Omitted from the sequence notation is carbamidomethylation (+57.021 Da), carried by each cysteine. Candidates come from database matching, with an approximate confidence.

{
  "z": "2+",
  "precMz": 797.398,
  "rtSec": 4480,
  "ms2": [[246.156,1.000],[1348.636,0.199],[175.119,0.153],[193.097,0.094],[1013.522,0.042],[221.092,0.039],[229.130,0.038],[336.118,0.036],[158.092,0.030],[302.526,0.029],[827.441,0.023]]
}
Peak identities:
- y1, 175.12
- y2, 246.16
- b2, 221.09
- b3, 336.12
- b12, 1348.64
- y1-NH3, 158.09
- y2-NH3, 229.13
- a2, 193.10
Best candidate: GYDADTLREIVDAR
Match probability: 90%
Modified residues: none | Calculated monoisotopic mass: 1592.7794 Da | Backbone bonds with an ion: 4 of 13 | Measured neutral mass: 1592.781 Da

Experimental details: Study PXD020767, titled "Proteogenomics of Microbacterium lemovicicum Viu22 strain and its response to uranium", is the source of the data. The sample analysed here came from Microbacterium sp. LEw-1055. Sample details: strain: Viu22. Protease: trypsin. MS used: Q Exactive HF.